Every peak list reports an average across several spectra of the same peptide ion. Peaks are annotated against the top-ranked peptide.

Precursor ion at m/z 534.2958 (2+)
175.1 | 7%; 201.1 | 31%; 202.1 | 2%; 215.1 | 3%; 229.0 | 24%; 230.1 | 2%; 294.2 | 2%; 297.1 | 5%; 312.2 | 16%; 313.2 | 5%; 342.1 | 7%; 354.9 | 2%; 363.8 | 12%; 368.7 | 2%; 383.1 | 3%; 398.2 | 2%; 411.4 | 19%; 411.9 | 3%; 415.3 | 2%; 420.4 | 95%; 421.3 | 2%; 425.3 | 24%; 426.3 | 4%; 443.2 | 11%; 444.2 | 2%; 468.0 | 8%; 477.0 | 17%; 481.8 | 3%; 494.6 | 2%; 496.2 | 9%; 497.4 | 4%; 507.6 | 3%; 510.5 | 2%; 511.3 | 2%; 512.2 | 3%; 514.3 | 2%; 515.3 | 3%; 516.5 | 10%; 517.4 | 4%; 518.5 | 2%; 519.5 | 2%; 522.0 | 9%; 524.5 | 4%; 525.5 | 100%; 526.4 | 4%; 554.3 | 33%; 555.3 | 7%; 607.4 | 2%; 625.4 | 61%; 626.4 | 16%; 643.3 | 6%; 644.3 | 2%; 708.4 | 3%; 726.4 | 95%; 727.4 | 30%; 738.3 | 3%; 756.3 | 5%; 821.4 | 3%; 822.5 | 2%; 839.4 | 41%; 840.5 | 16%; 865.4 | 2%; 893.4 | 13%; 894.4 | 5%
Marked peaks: 175.1 is y1 +R; 312.2 is y2 +H; 425.3 is y3 +L; 554.3 is y4 +E; 625.4 is y5 +A; 726.4 is y6 +T; 363.8 is y6(2+); 839.4 is y7 +L; 420.4 is y7(2+); 477.0 is y8(2+) +I; 229.0 is b2 +DI; 342.1 is b3 +L; 443.2 is b4 +T; 514.3 is b5 +A; 643.3 is b6 +E; 756.3 is b7 +L; 893.4 is b8 +H; 294.2 is y2-18; 607.4 is y5-18; 708.4 is y6-18; 821.4 is y7-18; 411.4 is y7-18(2+); 468.0 is y8-18(2+); 496.2 is b5-18; 738.3 is b7-18; 201.1 is a2; 525.5 is parent-18(2+); 426.3 is y3 isotope; 444.2 is b4 isotope; 497.4 is b5-18 isotope; 555.3 is y4 isotope; 626.4 is y5 isotope; 644.3 is b6 isotope; 727.4 is y6 isotope; 840.5 is y7 isotope; 894.4 is b8 isotope
Interpretation: DILTAELHR
Assignment confidence: very high
Runners-up: -
Modified residues: none; Monoisotopic mass: 1066.5771 Da; Intensity explained: 89%; Bond coverage: 8 of 8; From protein: 2-Hydroxyacid oxidase 2 (Hao2, Q07523); Residues: 322-330; Order not fixed by the main ion series: none

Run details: This sample is of Rattus norvegicus origin. Fragmentation was carried out by CID. Fragments were measured at unit resolution, so match them within 0.5 m/z.